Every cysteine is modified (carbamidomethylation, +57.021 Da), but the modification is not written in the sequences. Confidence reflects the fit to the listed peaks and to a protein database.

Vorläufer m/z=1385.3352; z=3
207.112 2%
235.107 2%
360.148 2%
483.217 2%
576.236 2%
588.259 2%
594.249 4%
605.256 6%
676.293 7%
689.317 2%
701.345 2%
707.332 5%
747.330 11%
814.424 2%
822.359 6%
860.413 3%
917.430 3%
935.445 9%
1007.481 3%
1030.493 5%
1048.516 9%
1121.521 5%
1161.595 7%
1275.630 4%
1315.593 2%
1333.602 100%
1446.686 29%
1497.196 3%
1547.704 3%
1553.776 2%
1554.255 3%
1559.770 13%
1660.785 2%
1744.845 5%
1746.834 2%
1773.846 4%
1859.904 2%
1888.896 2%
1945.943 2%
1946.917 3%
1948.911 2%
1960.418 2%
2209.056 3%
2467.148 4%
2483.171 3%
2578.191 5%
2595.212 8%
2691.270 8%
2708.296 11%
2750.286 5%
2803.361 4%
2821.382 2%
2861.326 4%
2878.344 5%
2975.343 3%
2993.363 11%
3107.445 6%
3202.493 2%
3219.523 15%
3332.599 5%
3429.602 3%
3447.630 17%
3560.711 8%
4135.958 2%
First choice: not identified
Precursor neutral mass: 4152.984 Da

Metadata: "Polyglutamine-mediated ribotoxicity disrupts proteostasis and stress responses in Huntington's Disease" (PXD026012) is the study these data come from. The study covers Homo sapiens and Mus musculus. Sample details: method: HCD, Orbitrap MS/MS peak list (MaxQuant). Protease for the digest: trypsin. Peaks come from MaxQuant's processed lists, in which most multiply charged fragments are given as 1+.